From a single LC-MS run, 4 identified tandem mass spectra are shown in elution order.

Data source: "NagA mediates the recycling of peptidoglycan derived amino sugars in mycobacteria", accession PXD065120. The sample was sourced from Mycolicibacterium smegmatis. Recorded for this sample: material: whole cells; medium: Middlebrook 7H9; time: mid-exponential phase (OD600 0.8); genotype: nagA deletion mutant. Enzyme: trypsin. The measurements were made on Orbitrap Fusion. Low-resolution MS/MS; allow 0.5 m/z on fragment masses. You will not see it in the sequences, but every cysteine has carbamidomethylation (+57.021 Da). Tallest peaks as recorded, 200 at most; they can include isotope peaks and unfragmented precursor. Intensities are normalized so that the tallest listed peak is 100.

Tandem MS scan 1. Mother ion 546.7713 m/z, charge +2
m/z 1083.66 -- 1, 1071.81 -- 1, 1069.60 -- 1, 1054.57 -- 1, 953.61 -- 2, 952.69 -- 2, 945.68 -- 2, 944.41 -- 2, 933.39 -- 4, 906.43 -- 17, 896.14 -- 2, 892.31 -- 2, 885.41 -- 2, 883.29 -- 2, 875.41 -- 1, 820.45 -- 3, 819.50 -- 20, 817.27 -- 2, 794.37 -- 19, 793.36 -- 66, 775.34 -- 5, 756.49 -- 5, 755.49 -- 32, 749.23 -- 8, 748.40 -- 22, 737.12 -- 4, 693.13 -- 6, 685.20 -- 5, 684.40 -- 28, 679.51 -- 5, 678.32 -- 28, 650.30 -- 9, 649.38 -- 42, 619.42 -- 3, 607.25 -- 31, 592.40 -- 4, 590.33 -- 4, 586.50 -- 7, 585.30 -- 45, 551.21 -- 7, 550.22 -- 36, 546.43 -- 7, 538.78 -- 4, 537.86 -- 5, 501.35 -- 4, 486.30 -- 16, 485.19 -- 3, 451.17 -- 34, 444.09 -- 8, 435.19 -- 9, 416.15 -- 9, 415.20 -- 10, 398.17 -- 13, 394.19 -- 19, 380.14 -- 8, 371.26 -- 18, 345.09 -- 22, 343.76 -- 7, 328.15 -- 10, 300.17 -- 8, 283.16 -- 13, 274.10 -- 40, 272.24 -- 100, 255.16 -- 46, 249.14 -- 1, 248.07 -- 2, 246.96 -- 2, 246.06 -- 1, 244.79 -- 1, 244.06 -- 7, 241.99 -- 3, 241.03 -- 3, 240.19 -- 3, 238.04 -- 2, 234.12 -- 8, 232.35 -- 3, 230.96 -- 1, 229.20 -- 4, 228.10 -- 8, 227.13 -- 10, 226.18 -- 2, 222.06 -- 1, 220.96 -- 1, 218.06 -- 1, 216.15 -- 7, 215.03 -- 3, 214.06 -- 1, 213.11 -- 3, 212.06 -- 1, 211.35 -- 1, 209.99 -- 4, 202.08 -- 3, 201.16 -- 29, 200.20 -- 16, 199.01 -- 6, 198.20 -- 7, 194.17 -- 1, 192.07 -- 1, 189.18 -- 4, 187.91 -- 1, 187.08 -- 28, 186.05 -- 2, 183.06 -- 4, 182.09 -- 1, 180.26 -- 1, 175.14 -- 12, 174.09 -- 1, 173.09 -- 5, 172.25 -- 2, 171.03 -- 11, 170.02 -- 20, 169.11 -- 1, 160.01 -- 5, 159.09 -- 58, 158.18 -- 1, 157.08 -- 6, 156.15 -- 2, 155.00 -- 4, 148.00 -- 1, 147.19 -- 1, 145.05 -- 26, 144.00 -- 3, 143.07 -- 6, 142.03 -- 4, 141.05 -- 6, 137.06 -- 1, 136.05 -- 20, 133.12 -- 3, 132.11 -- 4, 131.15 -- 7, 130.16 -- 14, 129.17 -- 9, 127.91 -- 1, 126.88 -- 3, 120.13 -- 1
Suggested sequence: SGEAVVDM(ox)LR
Confidence: very likely, 90%
Mass error: -0.1 ppm | Measured neutral mass: 1091.528 Da
Annotated peaks: y5 at 649.38, b3 at 274.10, y4 at 550.22, b2 at 145.05, y6 at 748.40, b4 at 345.09, y7 at 819.50, y1 at 175.14, b4-NH3 at 328.15, y3 at 435.19, y5 isotope at 650.30, b5 at 444.09, y6 isotope at 749.23, y4 isotope at 551.21, y1-H2O at 157.08, y7 isotope at 820.45

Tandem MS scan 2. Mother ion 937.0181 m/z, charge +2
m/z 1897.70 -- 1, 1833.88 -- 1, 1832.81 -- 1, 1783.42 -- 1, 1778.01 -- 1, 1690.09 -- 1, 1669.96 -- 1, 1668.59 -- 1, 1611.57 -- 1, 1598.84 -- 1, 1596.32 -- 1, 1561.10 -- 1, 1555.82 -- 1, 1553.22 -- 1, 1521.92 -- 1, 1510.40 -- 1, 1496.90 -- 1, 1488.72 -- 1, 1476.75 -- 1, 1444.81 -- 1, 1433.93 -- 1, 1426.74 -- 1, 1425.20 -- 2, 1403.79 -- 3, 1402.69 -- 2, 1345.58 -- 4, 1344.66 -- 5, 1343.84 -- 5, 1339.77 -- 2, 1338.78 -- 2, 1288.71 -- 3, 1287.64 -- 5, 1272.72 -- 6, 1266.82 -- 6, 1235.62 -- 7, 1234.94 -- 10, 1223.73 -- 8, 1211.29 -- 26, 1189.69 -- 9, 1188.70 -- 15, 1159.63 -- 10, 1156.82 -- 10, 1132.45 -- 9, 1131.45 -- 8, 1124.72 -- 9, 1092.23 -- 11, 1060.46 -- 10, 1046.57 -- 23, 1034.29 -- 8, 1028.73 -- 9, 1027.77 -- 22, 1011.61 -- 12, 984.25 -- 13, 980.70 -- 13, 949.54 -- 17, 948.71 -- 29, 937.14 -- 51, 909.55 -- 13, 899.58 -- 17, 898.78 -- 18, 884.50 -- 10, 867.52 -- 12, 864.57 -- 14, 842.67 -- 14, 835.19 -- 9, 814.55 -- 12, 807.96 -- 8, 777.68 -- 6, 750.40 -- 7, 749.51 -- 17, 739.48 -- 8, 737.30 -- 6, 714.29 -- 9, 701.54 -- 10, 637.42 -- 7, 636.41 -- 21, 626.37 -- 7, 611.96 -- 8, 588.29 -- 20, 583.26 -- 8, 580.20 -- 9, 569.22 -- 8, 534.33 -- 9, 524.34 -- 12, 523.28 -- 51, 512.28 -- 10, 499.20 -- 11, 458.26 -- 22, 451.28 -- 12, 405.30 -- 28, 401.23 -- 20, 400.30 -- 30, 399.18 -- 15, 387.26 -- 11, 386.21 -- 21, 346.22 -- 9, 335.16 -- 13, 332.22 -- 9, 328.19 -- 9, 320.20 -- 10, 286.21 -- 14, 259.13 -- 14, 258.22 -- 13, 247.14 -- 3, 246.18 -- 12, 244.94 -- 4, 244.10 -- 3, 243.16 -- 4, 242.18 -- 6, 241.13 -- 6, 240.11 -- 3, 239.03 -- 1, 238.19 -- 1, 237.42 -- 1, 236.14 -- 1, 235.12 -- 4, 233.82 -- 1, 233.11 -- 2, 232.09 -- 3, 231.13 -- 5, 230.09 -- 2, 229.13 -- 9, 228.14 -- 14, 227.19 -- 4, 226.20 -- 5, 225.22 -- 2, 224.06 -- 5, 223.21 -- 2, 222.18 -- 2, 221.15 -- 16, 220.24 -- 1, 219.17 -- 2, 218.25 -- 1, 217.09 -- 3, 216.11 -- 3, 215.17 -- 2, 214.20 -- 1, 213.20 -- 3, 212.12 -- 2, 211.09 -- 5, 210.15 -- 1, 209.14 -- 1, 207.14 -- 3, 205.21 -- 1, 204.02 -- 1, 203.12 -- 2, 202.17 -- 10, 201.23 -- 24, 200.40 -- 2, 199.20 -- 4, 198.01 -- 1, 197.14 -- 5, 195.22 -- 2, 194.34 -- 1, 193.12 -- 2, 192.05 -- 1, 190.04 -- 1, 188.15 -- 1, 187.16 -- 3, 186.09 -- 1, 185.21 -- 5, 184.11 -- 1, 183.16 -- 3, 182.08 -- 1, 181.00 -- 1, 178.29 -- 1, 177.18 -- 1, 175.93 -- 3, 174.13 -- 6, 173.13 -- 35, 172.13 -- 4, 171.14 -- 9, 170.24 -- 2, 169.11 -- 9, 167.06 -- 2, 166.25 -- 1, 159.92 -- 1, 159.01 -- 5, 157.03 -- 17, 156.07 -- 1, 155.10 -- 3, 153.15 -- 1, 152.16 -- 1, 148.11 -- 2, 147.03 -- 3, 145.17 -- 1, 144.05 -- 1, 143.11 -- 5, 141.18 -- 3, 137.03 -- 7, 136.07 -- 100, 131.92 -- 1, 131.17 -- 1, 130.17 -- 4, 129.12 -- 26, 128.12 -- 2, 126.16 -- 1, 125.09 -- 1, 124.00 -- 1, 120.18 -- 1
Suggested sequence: TVLDTALLHAVIAGHDAR
Confidence: very likely, 90%
Mass error: -0.1 ppm | Measured neutral mass: 1872.022 Da
Annotated peaks: a2 at 173.13, b2 at 201.23, y10 at 1046.57, y1-H2O at 157.03, y2-H2O at 228.14, a3 at 286.21, y9 at 909.55, y2 at 246.18, b16++ at 814.55, y11 at 1159.63, b5-H2O at 512.28, b7 at 714.29, y7 at 739.48, b6-H2O at 583.26, y6 at 626.37, y12 at 1272.72, y13 at 1343.84, b2-H2O at 183.16

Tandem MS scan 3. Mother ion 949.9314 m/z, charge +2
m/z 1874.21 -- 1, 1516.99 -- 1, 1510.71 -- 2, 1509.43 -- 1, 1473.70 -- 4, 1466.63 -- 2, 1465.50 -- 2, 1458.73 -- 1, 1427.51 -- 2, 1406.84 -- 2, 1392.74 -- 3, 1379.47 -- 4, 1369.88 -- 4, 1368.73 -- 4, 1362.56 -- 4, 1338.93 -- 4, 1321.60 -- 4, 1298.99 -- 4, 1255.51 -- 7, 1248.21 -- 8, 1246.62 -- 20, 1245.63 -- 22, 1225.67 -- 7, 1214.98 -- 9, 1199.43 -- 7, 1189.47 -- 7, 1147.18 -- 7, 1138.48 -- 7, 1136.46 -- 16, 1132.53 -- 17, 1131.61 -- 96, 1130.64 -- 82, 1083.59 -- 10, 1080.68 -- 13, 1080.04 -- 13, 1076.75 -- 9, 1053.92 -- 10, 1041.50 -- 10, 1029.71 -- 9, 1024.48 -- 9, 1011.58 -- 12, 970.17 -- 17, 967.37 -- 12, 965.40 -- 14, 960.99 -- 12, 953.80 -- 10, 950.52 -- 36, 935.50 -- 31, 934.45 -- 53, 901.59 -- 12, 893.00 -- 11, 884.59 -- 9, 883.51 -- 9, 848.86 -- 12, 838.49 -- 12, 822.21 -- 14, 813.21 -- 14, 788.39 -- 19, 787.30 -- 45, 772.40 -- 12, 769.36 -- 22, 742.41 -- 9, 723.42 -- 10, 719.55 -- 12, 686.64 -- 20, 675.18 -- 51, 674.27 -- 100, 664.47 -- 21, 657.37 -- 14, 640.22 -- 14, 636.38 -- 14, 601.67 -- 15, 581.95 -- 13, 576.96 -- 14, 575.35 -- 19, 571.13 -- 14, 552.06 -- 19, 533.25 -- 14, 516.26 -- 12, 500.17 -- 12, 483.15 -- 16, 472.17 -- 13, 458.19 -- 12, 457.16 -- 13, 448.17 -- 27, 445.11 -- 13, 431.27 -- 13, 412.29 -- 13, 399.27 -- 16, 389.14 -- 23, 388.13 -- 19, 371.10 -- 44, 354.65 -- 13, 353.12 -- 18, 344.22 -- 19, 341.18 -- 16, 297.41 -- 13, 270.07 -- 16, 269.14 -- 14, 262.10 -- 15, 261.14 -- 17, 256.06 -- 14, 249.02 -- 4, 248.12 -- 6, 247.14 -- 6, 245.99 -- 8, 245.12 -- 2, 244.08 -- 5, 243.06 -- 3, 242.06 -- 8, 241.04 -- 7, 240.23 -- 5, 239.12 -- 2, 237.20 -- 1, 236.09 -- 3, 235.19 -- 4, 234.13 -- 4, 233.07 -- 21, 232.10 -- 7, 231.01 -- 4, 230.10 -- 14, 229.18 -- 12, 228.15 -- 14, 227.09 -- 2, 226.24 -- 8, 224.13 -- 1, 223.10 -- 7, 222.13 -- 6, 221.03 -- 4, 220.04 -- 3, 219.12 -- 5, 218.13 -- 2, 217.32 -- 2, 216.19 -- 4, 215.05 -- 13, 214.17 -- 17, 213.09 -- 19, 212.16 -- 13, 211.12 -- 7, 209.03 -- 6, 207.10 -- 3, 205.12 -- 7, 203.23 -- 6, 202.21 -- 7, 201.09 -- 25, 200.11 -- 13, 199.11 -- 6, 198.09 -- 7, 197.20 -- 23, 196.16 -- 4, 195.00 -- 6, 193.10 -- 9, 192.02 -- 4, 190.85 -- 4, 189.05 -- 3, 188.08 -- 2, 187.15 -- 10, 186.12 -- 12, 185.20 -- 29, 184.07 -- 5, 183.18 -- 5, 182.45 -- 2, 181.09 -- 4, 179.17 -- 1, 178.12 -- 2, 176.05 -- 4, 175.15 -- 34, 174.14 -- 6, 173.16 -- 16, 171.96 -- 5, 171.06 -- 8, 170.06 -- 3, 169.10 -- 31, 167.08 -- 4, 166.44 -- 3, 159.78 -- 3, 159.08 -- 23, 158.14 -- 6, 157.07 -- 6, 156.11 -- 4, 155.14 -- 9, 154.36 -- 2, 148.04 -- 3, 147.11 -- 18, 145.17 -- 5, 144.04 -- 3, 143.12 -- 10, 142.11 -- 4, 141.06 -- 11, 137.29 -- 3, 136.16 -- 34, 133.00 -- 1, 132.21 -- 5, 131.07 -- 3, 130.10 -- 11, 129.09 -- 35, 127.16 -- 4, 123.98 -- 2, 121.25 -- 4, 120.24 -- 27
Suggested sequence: GDGGFGYDPVFLPEGSER
Confidence: near certain, 99%
Mass error: -0.0 ppm | Measured neutral mass: 1897.848 Da
Annotated peaks: y6 at 674.27, y10 at 1130.64, y8 at 934.45, y6 isotope at 675.18, y7 at 787.30, imm. Y at 136.16, y1 at 175.15, y8 isotope at 935.50, y4 at 448.17, y11 at 1245.63, b8 or y7-H2O at 769.36, y11 isotope at 1246.62, y7 isotope at 788.39, b2 at 173.16, b4-H2O at 269.14, b10 at 965.40, b3 at 230.10, b3-H2O at 212.16, b2-H2O at 155.14, b12 at 1225.67, y1-H2O at 157.07, a2 at 145.17

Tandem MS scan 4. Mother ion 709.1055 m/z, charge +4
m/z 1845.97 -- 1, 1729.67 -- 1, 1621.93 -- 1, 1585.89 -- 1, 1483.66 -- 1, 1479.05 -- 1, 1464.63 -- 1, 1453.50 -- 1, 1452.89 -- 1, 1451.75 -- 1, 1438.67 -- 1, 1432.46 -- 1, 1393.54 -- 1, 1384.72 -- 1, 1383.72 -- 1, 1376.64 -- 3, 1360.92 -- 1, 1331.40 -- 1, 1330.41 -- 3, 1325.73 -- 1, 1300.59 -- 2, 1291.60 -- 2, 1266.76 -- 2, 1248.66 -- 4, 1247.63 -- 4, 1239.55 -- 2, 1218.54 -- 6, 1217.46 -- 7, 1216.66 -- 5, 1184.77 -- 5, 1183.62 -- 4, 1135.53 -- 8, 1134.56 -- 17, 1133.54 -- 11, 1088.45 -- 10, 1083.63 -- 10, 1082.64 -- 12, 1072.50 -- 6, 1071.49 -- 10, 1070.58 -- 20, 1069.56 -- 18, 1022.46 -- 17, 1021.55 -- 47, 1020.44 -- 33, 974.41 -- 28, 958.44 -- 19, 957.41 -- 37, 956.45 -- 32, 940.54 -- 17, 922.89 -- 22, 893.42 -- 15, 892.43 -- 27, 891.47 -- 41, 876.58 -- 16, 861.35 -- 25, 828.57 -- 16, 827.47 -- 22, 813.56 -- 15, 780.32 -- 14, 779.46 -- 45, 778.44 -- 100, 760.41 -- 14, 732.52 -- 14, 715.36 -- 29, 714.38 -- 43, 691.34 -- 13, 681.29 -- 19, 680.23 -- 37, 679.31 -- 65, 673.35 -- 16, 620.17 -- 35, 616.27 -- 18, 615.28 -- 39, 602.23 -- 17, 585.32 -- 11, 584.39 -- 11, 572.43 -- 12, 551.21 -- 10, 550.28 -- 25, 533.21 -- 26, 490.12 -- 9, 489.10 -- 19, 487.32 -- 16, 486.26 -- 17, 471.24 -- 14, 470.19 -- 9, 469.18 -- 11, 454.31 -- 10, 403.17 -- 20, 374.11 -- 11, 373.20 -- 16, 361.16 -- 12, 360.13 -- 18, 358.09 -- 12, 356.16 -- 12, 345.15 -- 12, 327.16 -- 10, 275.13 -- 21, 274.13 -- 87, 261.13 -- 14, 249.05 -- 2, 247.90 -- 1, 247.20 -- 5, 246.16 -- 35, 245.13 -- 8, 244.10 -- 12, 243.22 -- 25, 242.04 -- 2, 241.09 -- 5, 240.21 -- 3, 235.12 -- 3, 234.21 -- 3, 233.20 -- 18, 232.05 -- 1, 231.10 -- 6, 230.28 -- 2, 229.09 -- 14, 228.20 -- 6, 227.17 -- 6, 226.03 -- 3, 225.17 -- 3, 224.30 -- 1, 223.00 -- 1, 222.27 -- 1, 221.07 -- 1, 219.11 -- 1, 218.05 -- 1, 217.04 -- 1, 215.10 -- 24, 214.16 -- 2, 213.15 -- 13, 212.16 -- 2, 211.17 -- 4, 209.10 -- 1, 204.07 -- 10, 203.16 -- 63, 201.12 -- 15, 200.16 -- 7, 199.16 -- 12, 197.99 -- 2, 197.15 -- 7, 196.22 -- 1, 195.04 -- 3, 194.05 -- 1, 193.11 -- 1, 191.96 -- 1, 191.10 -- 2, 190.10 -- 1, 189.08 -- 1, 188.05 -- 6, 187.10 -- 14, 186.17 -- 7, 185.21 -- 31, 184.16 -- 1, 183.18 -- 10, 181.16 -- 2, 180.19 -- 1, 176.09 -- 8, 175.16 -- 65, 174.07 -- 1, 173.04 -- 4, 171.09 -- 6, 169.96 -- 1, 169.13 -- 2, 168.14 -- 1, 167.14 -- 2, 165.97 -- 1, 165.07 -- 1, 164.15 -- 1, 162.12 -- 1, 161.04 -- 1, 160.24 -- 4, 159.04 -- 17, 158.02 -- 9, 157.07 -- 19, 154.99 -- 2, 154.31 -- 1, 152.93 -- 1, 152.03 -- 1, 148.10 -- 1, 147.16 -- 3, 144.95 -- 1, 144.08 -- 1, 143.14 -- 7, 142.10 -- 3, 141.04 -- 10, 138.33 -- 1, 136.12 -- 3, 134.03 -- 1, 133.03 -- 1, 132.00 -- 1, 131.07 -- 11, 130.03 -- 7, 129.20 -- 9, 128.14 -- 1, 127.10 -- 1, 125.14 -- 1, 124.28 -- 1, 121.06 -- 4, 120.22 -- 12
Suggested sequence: FLTDQHNLIKDLFEEVLSASGDDAR
Confidence: near certain, 99%
Mass error: -0.0 ppm | Measured neutral mass: 2832.393 Da
Annotated peaks: y8 at 778.44, y1 at 175.16, y8 isotope at 779.46, y9 at 891.47, y2 at 246.16, y6 at 620.17, y9 isotope at 892.43, y5 at 533.21, b2-H2O at 243.22, a2 at 233.20, y6-H2O at 602.23, y7-H2O at 673.35, y16++ at 876.58, y8-H2O at 760.41, b2 at 261.13, y7 at 691.34, b9 at 1082.64, y3 at 361.16, b9 isotope at 1083.63, y2-H2O at 228.20, y12 at 1248.66, b24++ at 1330.41, b13 at 1585.89